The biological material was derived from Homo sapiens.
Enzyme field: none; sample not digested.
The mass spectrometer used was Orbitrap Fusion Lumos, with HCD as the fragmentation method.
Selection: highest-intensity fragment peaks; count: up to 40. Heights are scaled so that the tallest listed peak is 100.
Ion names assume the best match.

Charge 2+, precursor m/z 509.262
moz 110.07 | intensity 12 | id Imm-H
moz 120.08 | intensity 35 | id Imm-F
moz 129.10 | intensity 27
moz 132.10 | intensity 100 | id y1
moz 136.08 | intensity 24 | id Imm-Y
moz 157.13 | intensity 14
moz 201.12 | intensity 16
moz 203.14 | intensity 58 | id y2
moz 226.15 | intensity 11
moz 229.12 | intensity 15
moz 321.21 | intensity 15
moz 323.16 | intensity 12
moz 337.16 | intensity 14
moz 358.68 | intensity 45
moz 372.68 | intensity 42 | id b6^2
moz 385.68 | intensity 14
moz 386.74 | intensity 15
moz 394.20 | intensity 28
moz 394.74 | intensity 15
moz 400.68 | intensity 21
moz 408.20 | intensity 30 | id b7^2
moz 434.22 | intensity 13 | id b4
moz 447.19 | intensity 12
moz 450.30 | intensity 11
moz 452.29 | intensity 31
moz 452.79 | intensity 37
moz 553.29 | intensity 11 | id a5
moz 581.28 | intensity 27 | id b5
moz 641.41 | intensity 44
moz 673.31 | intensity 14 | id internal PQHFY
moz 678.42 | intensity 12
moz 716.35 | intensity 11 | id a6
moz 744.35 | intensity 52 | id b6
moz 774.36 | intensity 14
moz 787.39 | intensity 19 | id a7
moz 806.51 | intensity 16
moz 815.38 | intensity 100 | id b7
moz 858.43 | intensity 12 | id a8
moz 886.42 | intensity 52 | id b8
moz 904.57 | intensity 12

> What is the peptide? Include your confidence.
APQHFYAAL
Confidence: 99%

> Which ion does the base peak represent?
You are looking at y1 at m/z 132.10, which corresponds to the last residue (L), charge 1+.

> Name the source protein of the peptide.
GPI ethanolamine phosphate transferase 3, catalytic subunit (PIGO, Q8TEQ8), residues 1001 to 1009.

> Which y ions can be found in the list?
y1 and y2.